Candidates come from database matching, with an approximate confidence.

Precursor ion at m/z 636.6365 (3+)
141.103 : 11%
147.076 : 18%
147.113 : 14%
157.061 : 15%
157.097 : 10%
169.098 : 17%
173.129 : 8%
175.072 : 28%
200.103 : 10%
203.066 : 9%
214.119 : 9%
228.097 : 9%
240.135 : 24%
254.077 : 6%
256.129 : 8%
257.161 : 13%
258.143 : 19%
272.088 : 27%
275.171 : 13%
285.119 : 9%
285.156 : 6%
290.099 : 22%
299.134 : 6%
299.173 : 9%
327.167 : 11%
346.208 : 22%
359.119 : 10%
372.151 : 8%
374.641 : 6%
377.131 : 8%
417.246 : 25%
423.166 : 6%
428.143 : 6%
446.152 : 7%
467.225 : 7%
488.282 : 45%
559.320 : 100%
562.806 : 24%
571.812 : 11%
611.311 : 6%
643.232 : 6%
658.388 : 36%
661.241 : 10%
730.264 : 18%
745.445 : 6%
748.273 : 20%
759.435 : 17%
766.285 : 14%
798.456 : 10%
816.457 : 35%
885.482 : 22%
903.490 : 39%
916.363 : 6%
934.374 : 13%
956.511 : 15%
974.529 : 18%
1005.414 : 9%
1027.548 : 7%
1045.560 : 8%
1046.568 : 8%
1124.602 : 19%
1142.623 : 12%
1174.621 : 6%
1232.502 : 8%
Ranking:
#1 SSDSSGGTSPAASGTVAAAAQK: near certain
Modifications: none | Chemical formula: C75H126N24O34 | Mass error: +0.4 ppm | Bonds covered: 16 of 21 | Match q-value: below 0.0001 | Protein match: Serine protease, heat shock protein (FRAAL0094, Q0RUG4) | Location: 40-61 | Neutral mass: 1906.888 Da
Annotated peaks: 141.103 -> internal-PA-CO; 147.076 -> a2; 147.113 -> y1; 157.061 -> b2-H2O; 169.098 -> internal-PA; 175.072 -> b2; 200.103 -> internal-AQ; 203.066 -> internal-SD; 214.119 -> internal-AAA; 240.135 -> internal-PAA; 256.129 -> internal-SPA; 257.161 -> y2-H2O; 258.143 -> y2-NH3; 272.088 -> b3-H2O; 275.171 -> y2; 285.156 -> internal-AAAA; 290.099 -> b3; 327.167 -> internal-SPAA; 346.208 -> y3; 359.119 -> b4-H2O; 377.131 -> b4; 417.246 -> y4; 446.152 -> b5-H2O; 488.282 -> y5; 559.320 -> y6; 562.806 -> y13-H2O++; 571.812 -> y13++; 658.388 -> y7; 661.241 -> b8-H2O; 748.273 -> b9-H2O; 759.435 -> y8; 766.285 -> b9; 816.457 -> y9; 885.482 -> y10-H2O; 903.490 -> y10; 916.363 -> b11-H2O; 934.374 -> b11; 956.511 -> y11-H2O; 974.529 -> y11; 1005.414 -> b12; 1027.548 -> y12-H2O; 1045.560 -> y12; 1046.568 -> y12 iso1; 1124.602 -> y13-H2O; 1142.623 -> y13; 1232.502 -> b15-H2O

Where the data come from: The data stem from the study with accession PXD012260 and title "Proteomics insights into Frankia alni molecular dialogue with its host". The sample is from Frankia alni ACN14a. Experimental condition: strain: ACN14a. Peptides were produced with trypsin as the protease. Spectra were acquired on Q Exactive.